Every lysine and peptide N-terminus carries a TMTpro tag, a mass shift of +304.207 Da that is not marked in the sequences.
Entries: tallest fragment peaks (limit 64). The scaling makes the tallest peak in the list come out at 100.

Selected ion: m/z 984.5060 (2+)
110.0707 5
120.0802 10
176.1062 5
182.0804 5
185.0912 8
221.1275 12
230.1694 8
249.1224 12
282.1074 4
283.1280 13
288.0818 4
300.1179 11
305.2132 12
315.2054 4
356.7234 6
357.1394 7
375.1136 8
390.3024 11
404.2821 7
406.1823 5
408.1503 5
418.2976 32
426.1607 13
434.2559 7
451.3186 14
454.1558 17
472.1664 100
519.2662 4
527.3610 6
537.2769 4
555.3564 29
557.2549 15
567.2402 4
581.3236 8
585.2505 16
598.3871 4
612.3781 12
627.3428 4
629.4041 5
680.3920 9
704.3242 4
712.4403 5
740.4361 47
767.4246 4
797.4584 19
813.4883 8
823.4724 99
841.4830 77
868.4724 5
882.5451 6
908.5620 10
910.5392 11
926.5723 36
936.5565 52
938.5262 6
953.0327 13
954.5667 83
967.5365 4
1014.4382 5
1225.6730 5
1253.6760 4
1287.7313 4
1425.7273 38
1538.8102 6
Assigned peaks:
mz,ion
182.0804,y1
283.1280,y2
1014.4382,y9
418.2976,b1
555.3564,b2
612.3781,b3
740.4361,b4
841.4830,b5
954.5667,b6
1253.6760,b9
627.3428,b9 2+
1425.7273,b11
1538.8102,b12
823.4724,b5-H2O
936.5565,b6-H2O
390.3024,a1
527.3610,a2
712.4403,a4
813.4883,a5
926.5723,a6
185.0912,int. PS
221.1275,int. FT-CO
249.1224,int. FT
282.1074,int. PSD-H2O
288.0818,int. DGD
300.1179,int. PSD
357.1394,int. PSDG
375.1136,int. SDGD
472.1664,int. PSDGD
585.2505,int. PSDGDI
110.0707,imm. H
120.0802,imm. F
305.2132,cleaved tag
Call: IHGQTIPSDGDIFTY [very high, 99%]
Mods: only the fixed ones | Calculated mass: 1966.9961 Da | Explained intensity: 77% | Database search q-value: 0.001 | From protein: Aldehyde dehydrogenase 1A1 (Aldh1a1, P24549) | Position in protein: 140-154 | Species: Mus musculus | Precursor neutral mass: 1966.997 Da | Termini: one end was not made by the enzyme | Order not shown by the fragments: P7-D9, G10-D11

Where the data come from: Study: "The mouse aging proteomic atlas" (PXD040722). In terms of species, the sample is from Mus musculus. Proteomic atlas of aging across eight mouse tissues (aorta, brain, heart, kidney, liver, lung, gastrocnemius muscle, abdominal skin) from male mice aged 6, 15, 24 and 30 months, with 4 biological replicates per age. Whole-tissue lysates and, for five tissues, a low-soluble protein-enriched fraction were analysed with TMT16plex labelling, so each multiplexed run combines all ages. Sample conditions: strain: C57BL/6J; genotype: wild type; mixed in run: ages 6, 15, 24 and 30 months. Enzyme: trypsin. The measurements were made on Orbitrap Fusion Lumos.